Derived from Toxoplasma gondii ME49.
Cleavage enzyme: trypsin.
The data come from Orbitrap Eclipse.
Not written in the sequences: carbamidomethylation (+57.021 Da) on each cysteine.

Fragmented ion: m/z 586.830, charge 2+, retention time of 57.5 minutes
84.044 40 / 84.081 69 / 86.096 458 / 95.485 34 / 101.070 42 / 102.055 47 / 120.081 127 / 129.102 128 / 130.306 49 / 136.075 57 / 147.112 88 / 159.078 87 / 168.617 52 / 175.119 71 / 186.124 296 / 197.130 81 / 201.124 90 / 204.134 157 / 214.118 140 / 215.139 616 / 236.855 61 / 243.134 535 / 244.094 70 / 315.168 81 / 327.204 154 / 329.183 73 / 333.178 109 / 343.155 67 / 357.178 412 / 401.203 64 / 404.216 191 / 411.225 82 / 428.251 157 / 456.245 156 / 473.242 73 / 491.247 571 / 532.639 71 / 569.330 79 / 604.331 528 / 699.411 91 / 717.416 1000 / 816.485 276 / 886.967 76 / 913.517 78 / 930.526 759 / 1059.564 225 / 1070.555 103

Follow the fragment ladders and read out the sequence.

With a charge of 2+, the precursor at m/z 586.830 amounts to 1171.645 Da as a neutral molecule.

y fragments, read from the C-terminus, starting with one water and one proton (19.018):
y1 147.112: +128.094 = K
y2 204.134: +57.022 = G
y3 333.178: +129.044 = E
y4 404.216: +71.038 = A
y5 491.247: +87.031 = S
y6 604.331: +113.084 = L/I
y7 717.416: +113.085 = L/I
y8 816.485: +99.069 = V
y9 930.526: +114.041 = N
y10 1059.564: +129.038 = E
From the last y ion to the whole peptide (MH+): 113.09 = L/I

b ladder (N-terminus first), start = proton (1.007):
b2 243.134: +242.127 = tentatively E + L/I, or K + N, order unknown
b3 357.178: +114.044 = N
b4 456.245: +99.067 = V
b5 569.330: +113.085 = L/I

The spectrum is assigned to LENVLLSAEGK, calculated mass 1171.645 Da. These steps cannot tell L from I.

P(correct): 99%
Fragment annotation: 717.416 y7+ | 930.526 y9+ | 215.139 a2+ | 491.247 y5+ | 243.134 b2+ | 604.331 y6+ | 86.096 immonium L/I | 357.178 b3+ | 186.124 y2-H2O+ | 816.485 y8+ | 1059.564 y10+ | 404.216 y4+ | 428.251 a4+ | 204.134 y2+ | 456.245 b4+ | 327.204 int. NVL | 214.118 int. NV | 129.102 y1-H2O+ | 333.178 y3+ | 699.411 y7-H2O+ | 201.124 int. LS | 147.112 y1+ | 159.078 int. SA | 315.168 y3-H2O+ | 569.330 b5+ | 329.183 a3+ | 244.094 int. EN | 84.081 immonium K-NH3 | 401.203 int. LSAE | 102.055 immonium E | 84.044 immonium E-H2O